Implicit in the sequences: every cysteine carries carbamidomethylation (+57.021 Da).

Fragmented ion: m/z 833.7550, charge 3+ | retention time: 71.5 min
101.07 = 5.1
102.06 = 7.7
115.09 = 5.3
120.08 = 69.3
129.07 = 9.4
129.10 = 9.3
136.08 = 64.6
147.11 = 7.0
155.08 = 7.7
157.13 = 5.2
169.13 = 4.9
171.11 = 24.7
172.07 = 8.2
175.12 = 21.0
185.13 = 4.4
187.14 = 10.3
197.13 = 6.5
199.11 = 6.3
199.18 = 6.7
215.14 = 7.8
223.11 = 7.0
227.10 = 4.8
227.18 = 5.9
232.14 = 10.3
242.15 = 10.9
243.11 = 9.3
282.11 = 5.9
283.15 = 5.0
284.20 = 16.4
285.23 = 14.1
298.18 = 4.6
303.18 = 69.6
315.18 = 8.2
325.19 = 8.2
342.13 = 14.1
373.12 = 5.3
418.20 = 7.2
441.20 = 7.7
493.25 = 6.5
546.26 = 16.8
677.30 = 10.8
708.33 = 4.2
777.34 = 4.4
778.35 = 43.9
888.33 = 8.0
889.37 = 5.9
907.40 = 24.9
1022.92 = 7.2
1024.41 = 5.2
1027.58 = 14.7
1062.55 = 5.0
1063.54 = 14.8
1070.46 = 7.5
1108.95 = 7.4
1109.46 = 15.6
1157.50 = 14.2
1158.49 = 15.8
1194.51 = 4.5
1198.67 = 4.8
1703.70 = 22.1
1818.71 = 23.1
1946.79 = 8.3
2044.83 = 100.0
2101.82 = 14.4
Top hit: NGATTIVCPGFLFQTAINAM(ox)QTK (uncertain)
Interpreted peaks:
imm(F)	120.08
b3	243.11
y1-H2O	129.10
b2	172.07
y1	147.11
imm(Q)	101.07
y6	708.33

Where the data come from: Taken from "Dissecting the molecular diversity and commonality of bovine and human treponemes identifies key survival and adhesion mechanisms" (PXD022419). Digestion protease: trypsin. Acquired on Q Exactive.